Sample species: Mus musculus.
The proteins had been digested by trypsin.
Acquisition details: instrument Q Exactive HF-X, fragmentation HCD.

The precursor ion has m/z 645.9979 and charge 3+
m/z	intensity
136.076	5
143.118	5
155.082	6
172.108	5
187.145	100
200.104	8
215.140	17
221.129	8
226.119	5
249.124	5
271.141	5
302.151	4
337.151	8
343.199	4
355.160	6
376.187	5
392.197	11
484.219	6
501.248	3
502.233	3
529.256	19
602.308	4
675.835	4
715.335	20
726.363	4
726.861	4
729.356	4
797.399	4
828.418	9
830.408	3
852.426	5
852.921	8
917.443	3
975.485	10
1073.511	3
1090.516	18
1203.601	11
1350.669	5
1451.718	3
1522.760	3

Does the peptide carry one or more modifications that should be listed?
The answer is no.

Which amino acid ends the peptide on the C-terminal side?
Lysine, i.e. K.

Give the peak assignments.
392.197 -> y3, 529.256 -> y4, 715.335 -> y5, 828.418 -> y6, 975.485 -> y7, 1090.516 -> y8, 1203.601 -> y9, 602.308 -> y9^2, 1350.669 -> y10, 675.835 -> y10^2, 1451.718 -> y11, 726.363 -> y11^2, 1522.760 -> y12, 797.399 -> y13^2, 215.140 -> b2, 343.199 -> b3, 852.426 -> y14-H2O^2, 852.921 -> y14-NH3^2, 187.145 -> a2, 172.108 -> internal QA-CO, 200.104 -> internal QA, 221.129 -> internal TF-CO, 249.124 -> internal TF, 271.141 -> internal QAA, 376.187 -> internal FLD, 726.861 -> y11^2+i

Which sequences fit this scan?
1. TLQAATFLDFLWHNMK, almost certain

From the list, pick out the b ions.
b2 and b3.

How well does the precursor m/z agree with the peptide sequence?
Referenced to the computed m/z of 645.9977, the error is +0.3 ppm.